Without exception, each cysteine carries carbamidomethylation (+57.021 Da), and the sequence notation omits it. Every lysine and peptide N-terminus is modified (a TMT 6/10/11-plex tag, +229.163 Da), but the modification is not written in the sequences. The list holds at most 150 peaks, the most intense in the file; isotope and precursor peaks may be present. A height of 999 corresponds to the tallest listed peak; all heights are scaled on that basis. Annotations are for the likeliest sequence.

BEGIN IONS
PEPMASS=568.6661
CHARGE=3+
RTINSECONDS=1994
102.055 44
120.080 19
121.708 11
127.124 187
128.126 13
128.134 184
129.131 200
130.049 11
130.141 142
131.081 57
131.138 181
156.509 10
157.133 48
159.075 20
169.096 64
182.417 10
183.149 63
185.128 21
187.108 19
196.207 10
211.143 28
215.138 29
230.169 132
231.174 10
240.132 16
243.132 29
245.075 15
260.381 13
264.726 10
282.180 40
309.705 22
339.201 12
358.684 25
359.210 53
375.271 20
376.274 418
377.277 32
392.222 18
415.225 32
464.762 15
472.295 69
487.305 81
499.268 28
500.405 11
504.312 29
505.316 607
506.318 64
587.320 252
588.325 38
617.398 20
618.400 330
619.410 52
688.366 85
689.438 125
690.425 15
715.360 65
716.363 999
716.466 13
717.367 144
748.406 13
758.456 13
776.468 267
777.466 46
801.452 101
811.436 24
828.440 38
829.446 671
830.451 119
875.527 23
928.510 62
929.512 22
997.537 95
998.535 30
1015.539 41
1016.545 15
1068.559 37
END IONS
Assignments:
- 716.363: b4+
- 829.446: b5+
- 505.316: y2+
- 376.274: y1+
- 618.400: y3+
- 776.468: y5+
- 587.320: b3+
- 129.131: reporter
- 127.124: reporter
- 128.134: reporter
- 131.138: reporter
- 717.367: b4+ 13C
- 130.141: reporter
- 230.169: intact tag
- 689.438: y4+
- 830.451: b5+ 13C
- 801.452: a5+
- 997.537: b7-H2O+
- 688.366: a4+
- 487.305: y2-H2O+
- 472.295: b2+
- 169.096: int VS-H2O
- 506.318: y2+ 13C
- 928.510: b6+
- 131.081: int SA-CO
- 359.210: b1+
- 157.133: int AL-CO
- 777.466: y5+ 13C
- 102.055: E immonium
- 1015.539: b7+
- 588.325: b3+ 13C
- 377.277: y1+ 13C
- 998.535: b7-H2O+ 13C
- 243.132: int EL
- 215.138: int EL-CO
- 811.436: b5-H2O+
- 929.512: b6+ 13C
- 309.705: y3++
- 185.128: int AL
- 159.075: int SA
- 187.108: int VS
- 1016.545: b7+ 13C
- 245.075: int DE
- 758.456: y5-H2O+
- 128.126: reporter
- 231.174: intact tag 13C
ID: ELDELVSALEK
Probability: 99%
Theoretical neutral mass: 1702.9759 Da
Precursor error: +0.4 ppm
Explained intensity: 90%

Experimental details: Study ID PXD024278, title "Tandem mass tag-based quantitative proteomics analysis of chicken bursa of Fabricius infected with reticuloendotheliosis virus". Taxonomy: Gallus gallus. Conditions of this sample: strain: specific-pathogen-free chicken; material: bursa of Fabricius; fraction: 8. Protein digestion was performed with trypsin. Recorded with HCD fragmentation (instrument: Q Exactive Plus).